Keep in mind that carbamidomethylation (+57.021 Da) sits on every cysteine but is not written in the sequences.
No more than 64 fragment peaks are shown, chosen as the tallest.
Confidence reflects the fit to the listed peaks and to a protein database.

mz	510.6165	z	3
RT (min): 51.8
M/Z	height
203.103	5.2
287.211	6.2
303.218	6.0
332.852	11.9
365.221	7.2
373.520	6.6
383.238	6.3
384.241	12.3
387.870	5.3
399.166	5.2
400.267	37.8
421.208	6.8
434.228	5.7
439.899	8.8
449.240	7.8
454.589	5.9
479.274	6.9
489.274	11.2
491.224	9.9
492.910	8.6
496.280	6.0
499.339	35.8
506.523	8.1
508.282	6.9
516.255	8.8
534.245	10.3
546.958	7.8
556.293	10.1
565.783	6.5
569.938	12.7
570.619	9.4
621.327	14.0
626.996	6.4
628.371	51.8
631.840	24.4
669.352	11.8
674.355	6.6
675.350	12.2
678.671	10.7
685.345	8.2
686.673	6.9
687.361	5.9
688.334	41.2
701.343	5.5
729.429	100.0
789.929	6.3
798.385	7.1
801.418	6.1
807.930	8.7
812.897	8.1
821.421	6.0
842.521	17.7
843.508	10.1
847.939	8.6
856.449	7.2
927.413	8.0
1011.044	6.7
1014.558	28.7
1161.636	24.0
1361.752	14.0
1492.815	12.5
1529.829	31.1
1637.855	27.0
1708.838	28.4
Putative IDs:
1) PAVTFGDITEVPKR (99%)
PTMs: none
Calculated mass: 1528.8249 Da
Precursor error: +1.8 ppm
Bond coverage: 11 of 13
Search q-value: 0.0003
Organism: Flavobacterium johnsoniae
Observed mass: 1528.828 Da
Termini: one end was not made by the enzyme
Fragment assignments: 303.218 [y2], 400.267 [y3], 499.339 [y4], 628.371 [y5], 729.429 [y6], 365.221 [y6^2], 842.521 [y7], 479.274 [y8^2], 1014.558 [y9], 1161.636 [y10], 631.840 [y11^2], 1361.752 [y12], 454.589 [y12^3], 688.334 [b7], 801.418 [b8], 383.238 [y3-NH3], 669.352 [b13-H2O^2]

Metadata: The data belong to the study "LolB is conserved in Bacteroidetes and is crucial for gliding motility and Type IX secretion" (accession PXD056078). Sample species: Flavobacterium johnsoniae. The peptides come from proteins digested with trypsin. MS/MS acquired on timsTOF Pro.